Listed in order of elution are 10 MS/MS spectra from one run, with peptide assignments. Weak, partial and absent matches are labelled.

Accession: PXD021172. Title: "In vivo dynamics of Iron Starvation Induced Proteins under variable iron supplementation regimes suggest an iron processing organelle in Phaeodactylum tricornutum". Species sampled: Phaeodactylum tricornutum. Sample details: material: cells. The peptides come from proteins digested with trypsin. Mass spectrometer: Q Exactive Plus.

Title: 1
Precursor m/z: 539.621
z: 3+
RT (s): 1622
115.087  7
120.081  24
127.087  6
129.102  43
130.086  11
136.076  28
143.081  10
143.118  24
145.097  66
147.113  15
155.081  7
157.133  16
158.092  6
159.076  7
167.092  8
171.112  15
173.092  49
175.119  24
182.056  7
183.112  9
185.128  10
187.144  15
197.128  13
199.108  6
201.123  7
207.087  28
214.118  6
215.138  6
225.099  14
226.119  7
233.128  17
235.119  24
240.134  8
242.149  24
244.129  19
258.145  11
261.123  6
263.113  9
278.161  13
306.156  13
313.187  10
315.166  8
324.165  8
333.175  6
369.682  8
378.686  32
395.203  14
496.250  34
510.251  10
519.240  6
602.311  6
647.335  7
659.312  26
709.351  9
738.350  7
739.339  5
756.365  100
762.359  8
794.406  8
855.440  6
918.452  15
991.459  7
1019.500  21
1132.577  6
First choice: TAAAVALTGVDKADE[Carbamidomethyl]K
Confidence: low
Could also be: TAAAVALTGVDKAD[Carbamidomethyl]EK (very low)
Too few site-determining ions to place the modification firmly.
Assignments (first sequence):
| m/z | ion |
|---|---|
| 147.113 | y_1+ |
| 333.175 | y_2+ |
| 167.092 | y_2++ |
| 519.240 | y_4+ |
| 647.335 | y_5+ |
| 762.359 | y_6+ |
| 918.452 | y_8+ |
| 1019.500 | y_9+ |
| 510.251 | y_9++ |
| 1132.577 | y_10+ |
| 602.311 | y_11++ |
| 173.092 | b_2+ |
| 244.129 | b_3+ |
| 315.166 | b_4+ |
| 129.102 | y_1-H2O+ |
| 130.086 | y_1-NH3+ |
| 155.081 | b_2-H2O+ |
| 226.119 | b_3-H2O+ |
| 145.097 | a_2+ |
| 214.118 | int(AAA) |
| 240.134 | int(TGV-H2O) |
| 242.149 | int(AAV) |
| 258.145 | int(TGV) |
| 313.187 | int(AAAV) |

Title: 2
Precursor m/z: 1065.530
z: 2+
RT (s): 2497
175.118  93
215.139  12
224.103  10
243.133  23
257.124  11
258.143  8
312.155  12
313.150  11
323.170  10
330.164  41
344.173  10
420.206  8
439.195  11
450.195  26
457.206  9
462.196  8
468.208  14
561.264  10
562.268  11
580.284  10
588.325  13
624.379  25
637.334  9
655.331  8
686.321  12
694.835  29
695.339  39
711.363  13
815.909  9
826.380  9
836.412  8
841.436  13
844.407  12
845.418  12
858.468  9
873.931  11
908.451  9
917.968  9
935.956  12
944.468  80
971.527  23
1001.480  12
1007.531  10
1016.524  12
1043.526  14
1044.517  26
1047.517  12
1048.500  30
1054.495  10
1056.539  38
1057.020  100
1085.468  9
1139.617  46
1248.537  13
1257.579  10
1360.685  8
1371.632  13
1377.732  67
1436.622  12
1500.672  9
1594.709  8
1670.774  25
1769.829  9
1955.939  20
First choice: LESIGLENTEE[Carbamidomethyl]NRQVWR
Confidence: low
Could also be: LESIGLENTE[Carbamidomethyl]ENRQVWR (very low)
Too few site-determining ions to place the modification firmly.
Assignments (first sequence):
| m/z | ion |
|---|---|
| 175.118 | y_1+ |
| 588.325 | y_4+ |
| 858.468 | y_6+ |
| 694.835 | y_10++ |
| 844.407 | y_13++ |
| 944.468 | y_15++ |
| 243.133 | b_2+ |
| 330.164 | b_3+ |
| 1670.774 | b_14+ |
| 1955.939 | b_16+ |
| 344.173 | y_2-NH3+ |
| 841.436 | y_6-NH3+ |
| 1257.579 | y_9-NH3+ |
| 1371.632 | y_10-NH3+ |
| 686.321 | y_10-NH3++ |
| 1500.672 | y_11-NH3+ |
| 935.956 | y_15-NH3++ |
| 312.155 | b_3-H2O+ |
| 215.139 | a_2+ |
| 1057.020 | precursor-NH3++ |
| 258.143 | int(SIG) |
| 695.339 | y_10++ isotope |

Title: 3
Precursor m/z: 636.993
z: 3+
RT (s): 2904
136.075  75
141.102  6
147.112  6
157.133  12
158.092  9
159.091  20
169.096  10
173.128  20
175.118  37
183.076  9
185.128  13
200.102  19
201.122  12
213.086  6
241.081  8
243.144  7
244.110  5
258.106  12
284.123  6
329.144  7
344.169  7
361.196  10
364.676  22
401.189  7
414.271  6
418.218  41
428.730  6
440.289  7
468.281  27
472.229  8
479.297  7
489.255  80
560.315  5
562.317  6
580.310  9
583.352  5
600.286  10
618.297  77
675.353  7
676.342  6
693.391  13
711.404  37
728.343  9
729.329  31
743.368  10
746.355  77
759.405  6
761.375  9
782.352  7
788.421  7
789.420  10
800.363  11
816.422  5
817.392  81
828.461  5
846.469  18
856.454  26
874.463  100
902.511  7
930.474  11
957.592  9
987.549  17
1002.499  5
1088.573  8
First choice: no reliable match

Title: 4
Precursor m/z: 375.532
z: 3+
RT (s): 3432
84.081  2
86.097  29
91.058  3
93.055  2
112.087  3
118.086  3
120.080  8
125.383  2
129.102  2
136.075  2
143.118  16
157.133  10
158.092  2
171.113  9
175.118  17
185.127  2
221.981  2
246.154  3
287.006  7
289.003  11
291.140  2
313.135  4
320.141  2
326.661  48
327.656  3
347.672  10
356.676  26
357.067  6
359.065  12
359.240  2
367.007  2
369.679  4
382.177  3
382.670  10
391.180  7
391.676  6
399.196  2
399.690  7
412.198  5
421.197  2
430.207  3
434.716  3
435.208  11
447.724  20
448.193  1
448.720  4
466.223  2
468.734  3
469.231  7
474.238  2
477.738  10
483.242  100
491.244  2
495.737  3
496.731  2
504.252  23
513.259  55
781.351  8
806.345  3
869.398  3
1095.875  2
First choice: VALEAMILAR, carrying a calcium ion in place of two protons (+37.947 Da) at an undetermined site
Confidence: high
Assignments:
| m/z | ion |
|---|---|
| 175.118 | y_1+ |
| 246.154 | y_2+ |
| 359.240 | y_3+ |
| 421.197 | y_7++ |
| 477.738 | y_8++ |
| 513.259 | y_9++ |
| 171.113 | b_2+ |
| 158.092 | y_1-NH3+ |
| 412.198 | y_7-H2O++ |
| 468.734 | y_8-H2O++ |
| 469.231 | y_8-NH3++ |
| 504.252 | y_9-H2O++ |
| 143.118 | a_2+ |
| 86.097 | immonium L/I |
| 112.087 | immonium R-NH3 |

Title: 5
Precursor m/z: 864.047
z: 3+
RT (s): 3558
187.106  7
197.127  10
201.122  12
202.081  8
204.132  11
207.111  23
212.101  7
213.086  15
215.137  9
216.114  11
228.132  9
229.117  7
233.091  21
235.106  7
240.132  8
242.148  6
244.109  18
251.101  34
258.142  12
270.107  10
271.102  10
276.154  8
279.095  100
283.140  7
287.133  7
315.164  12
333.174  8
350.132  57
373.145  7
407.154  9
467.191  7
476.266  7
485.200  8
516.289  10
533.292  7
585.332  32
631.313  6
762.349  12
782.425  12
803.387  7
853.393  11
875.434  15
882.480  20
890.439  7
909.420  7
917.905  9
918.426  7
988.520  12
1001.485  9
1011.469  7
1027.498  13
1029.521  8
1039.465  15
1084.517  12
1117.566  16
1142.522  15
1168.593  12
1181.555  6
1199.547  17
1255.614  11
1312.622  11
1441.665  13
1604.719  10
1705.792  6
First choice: YDAYGWETYEIDGHDLETVEK[Carbamidomethyl]
Confidence: very low
Could also be: YDAYGWETYEIDGHD[Carbamidomethyl]LETVEK (very low); YDAYGWETYEIDGHDLE[Carbamidomethyl]TVEK (very low); YDAYGWETYEIDGHDLETVE[Carbamidomethyl]K (very low)
Too few site-determining ions to place the modification firmly.
Assignments (first sequence):
| m/z | ion |
|---|---|
| 204.132 | y_1+ |
| 333.174 | y_2+ |
| 533.292 | y_4+ |
| 890.439 | y_7+ |
| 1027.498 | y_8+ |
| 1084.517 | y_9+ |
| 1199.547 | y_10+ |
| 1312.622 | y_11+ |
| 1441.665 | y_12+ |
| 1604.719 | y_13+ |
| 1705.792 | y_14+ |
| 853.393 | y_14++ |
| 917.905 | y_15++ |
| 1039.465 | y_17++ |
| 279.095 | b_2+ |
| 350.132 | b_3+ |
| 187.106 | y_1-NH3+ |
| 315.164 | y_2-H2O+ |
| 258.142 | y_4-H2O++ |
| 251.101 | a_2+ |
| 201.122 | int(TV) |
| 207.111 | int(AY-CO) |
| 229.117 | int(ID) |
| 235.106 | int(AY) |
| 373.145 | int(GWE) |
| 407.154 | int(DAYG) |

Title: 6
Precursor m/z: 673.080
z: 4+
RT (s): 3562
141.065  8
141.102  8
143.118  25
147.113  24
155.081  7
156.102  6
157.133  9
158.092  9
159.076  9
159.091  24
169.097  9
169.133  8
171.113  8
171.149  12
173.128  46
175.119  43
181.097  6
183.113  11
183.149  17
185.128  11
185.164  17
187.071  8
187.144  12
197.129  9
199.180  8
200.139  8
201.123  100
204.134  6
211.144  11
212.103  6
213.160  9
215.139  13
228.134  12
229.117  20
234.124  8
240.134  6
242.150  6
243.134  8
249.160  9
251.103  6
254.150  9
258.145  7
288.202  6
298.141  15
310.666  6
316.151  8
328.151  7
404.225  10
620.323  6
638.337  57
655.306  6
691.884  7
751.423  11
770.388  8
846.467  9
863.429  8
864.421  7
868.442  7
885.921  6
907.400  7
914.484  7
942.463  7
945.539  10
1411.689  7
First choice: DISLVDYIAC[Carbamidomethyl]KGDH[Oxidation]ATYLPHTAGR
Confidence: moderate
Assignments:
| m/z | ion |
|---|---|
| 175.119 | y_1+ |
| 404.225 | y_4+ |
| 181.097 | y_5+++ |
| 638.337 | y_6+ |
| 751.423 | y_7+ |
| 914.484 | y_8+ |
| 770.388 | y_14++ |
| 885.921 | y_16++ |
| 942.463 | y_17++ |
| 229.117 | b_2+ |
| 316.151 | b_3+ |
| 158.092 | y_1-NH3+ |
| 310.666 | y_6-H2O++ |
| 298.141 | b_3-H2O+ |
| 201.123 | a_2+ |

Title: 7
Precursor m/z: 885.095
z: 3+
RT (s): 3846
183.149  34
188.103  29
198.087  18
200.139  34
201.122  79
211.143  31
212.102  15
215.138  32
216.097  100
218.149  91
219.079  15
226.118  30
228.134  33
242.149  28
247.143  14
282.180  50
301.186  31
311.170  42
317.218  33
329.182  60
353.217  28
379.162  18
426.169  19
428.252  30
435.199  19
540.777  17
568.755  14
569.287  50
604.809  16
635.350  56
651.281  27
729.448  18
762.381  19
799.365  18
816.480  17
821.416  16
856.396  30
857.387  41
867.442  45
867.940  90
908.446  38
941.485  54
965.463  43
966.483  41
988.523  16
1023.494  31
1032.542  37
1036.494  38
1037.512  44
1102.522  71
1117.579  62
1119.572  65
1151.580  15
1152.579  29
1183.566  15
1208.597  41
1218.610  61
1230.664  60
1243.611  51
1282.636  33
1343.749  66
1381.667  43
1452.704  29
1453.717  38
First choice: NTGH[Carbamidomethyl]LEFPLAAYVM[Oxidation]AGSADNGFVAK
Confidence: low
Could also be: NTGHLE[Carbamidomethyl]FPLAAYVM[Oxidation]AGSADNGFVAK (very low)
Too few site-determining ions to place the modification firmly.
Assignments (first sequence):
| m/z | ion |
|---|---|
| 218.149 | y_2+ |
| 317.218 | y_3+ |
| 635.350 | y_6+ |
| 821.416 | y_8+ |
| 908.446 | y_9+ |
| 965.463 | y_10+ |
| 1036.494 | y_11+ |
| 1037.512 | y_20++ |
| 216.097 | b_2+ |
| 856.396 | b_7+ |
| 569.287 | b_10++ |
| 1208.597 | b_11+ |
| 604.809 | b_11++ |
| 200.139 | y_2-H2O+ |
| 201.122 | y_2-NH3+ |
| 1218.610 | y_13-CH4SO+ |
| 1381.667 | y_14-CH4SO+ |
| 198.087 | b_2-H2O+ |
| 1119.572 | b_10-H2O+ |
| 1452.704 | b_13-H2O+ |
| 1453.717 | b_13-NH3+ |
| 188.103 | a_2+ |
| 282.180 | int(PLA) |
| 353.217 | int(PLAA) |

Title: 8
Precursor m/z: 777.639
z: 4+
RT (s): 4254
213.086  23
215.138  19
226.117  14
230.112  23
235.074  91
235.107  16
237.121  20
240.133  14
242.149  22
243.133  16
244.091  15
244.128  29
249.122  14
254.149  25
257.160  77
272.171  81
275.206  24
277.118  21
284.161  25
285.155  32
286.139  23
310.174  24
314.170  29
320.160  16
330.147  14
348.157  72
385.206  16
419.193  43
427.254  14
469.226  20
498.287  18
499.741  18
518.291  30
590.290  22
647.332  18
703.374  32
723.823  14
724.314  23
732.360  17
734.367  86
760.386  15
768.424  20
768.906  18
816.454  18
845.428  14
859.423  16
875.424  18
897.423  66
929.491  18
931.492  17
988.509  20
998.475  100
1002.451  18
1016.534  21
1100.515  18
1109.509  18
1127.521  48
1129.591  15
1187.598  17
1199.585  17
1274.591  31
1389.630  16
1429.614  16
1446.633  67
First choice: M[Oxidation]SLAIAEILKQEGFIGDFETYSENEKK as its M+1 isotope
Confidence: very high
Share of listed intensity explained: 62% | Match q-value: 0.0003
Assignments:
| m/z | ion |
|---|---|
| 275.206 | y_2+ |
| 518.291 | y_4+ |
| 647.332 | y_5+ |
| 734.367 | y_6+ |
| 897.423 | y_7+ |
| 998.475 | y_8+ |
| 499.741 | y_8++ |
| 1127.521 | y_9+ |
| 1274.591 | y_10+ |
| 1389.630 | y_11+ |
| 1446.633 | y_12+ |
| 723.823 | y_12++ |
| 235.074 | b_2+ |
| 348.157 | b_3+ |
| 419.193 | b_4+ |
| 732.360 | b_7+ |
| 845.428 | b_8+ |
| 1109.509 | y_9-H2O+ |
| 1429.614 | y_12-NH3+ |
| 1002.451 | y_17-NH3++ |
| 284.161 | b_3-CH4SO+ |
| 330.147 | b_3-H2O+ |
| 320.160 | a_3+ |
| 215.138 | int(EI-CO) |
| 243.133 | int(EI) |
| 244.091 | int(EN) |
| 249.122 | int(FE-CO) |
| 257.160 | int(KQ) |
| 277.118 | int(FE) |
| 286.139 | int(IGD) |
| 314.170 | int(IAE) |
| 385.206 | int(AIAE) |
| 427.254 | int(IAEI) |

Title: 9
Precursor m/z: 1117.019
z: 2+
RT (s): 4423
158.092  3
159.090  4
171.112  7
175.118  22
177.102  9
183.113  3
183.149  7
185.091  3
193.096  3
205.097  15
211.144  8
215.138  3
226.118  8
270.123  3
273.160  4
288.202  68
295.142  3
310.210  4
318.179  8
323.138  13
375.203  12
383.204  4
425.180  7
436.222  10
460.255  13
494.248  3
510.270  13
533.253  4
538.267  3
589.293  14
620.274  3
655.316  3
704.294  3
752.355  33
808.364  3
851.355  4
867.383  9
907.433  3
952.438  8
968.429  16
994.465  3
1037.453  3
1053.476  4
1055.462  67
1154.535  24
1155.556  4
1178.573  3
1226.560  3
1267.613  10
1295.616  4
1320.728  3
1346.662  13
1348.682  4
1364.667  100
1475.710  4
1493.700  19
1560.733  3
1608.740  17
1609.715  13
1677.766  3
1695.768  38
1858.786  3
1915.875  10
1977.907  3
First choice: unidentified

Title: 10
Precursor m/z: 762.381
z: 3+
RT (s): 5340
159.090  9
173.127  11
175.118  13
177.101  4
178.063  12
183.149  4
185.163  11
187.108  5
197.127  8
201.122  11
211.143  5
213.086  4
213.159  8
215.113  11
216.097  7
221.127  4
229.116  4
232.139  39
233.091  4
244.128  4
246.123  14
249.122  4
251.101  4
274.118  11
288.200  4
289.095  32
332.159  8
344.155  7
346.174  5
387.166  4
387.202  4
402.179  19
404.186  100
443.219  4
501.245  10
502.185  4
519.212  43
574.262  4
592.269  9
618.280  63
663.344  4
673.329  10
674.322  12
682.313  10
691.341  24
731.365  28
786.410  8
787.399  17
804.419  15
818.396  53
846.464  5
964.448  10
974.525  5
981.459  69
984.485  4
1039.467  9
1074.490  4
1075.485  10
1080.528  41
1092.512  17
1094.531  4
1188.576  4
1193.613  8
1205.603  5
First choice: FTNTQVIC[Carbamidomethyl]QIVYSLVDGD[Carbamidomethyl]R
Confidence: moderate
Assignments:
| m/z | ion |
|---|---|
| 175.118 | y_1+ |
| 404.186 | y_3+ |
| 519.212 | y_4+ |
| 618.280 | y_5+ |
| 731.365 | y_6+ |
| 818.396 | y_7+ |
| 981.459 | y_8+ |
| 1080.528 | y_9+ |
| 1193.613 | y_10+ |
| 249.122 | b_2+ |
| 592.269 | b_5+ |
| 691.341 | b_6+ |
| 804.419 | b_7+ |
| 964.448 | b_8+ |
| 1092.512 | b_9+ |
| 1205.603 | b_10+ |
| 502.185 | y_4-NH3+ |
| 251.101 | y_4-H2O++ |
| 574.262 | b_5-H2O+ |
| 673.329 | b_6-H2O+ |
| 786.410 | b_7-H2O+ |
| 787.399 | b_7-NH3+ |
| 1074.490 | b_9-H2O+ |
| 1075.485 | b_9-NH3+ |
| 1188.576 | b_10-NH3+ |
| 221.127 | a_2+ |
| 663.344 | a_6+ |
| 173.127 | int(SL-CO) |
| 185.163 | int(VI-CO) |
| 201.122 | int(SL) |
| 213.159 | int(VI) |
| 216.097 | int(TN) |
| 289.095 | int(C[Carbamidomethyl]Q) |
| 344.155 | int(NTQ) |
| 402.179 | int(IC[Carbamidomethyl]Q) |
| 443.219 | int(NTQV) |
| 501.245 | int(QVIC[Carbamidomethyl]) |